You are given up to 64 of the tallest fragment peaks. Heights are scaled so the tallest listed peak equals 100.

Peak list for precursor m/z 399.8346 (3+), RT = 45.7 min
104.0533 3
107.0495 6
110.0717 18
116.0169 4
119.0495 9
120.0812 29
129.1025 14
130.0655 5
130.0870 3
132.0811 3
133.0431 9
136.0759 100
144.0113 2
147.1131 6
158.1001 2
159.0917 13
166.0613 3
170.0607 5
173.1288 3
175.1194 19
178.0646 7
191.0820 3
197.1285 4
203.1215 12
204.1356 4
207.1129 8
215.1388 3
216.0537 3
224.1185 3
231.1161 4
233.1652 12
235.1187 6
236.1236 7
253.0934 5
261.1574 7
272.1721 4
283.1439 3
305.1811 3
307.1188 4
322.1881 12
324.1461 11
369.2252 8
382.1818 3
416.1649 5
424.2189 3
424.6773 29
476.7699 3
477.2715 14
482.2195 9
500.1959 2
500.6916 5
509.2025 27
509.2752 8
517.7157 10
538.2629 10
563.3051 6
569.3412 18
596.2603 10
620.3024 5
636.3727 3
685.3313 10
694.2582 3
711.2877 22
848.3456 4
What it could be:
#1 YWHDNC(cam)FR | 99%
Modifications: carbamidomethylation on C6; Theoretical neutral mass: 1196.4822 Da; Explained intensity: 56%; Bond coverage: 7 of 7; Protein match: Four and a half LIM domains protein 1 (Fhl1, P97447); Position in protein: 60-67; Taxon: Mus musculus
Assigned peaks: 136.0759 is imm Y; 120.0812 is imm F; 424.6773 is y6^2+; 509.2025 is y7-NH3^2+; 711.2877 is y5; 175.1194 is y1; 110.0717 is imm H; 159.0917 is imm W; 322.1881 is y2; 324.1461 is internal-WH; 596.2603 is y4; 517.7157 is y7^2+; 133.0431 is imm C(cam); 482.2195 is y3; 416.1649 is y6-NH3^2+; 253.0934 is internal-HD; 848.3456 is y6; 694.2582 is y5-NH3

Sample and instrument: The biological material was derived from Mus musculus. Sample conditions: genotype: wild type; health: healthy. Digestion of the proteins employed trypsin. Precursors were fragmented using HCD; instrument: Q Exactive HF-X.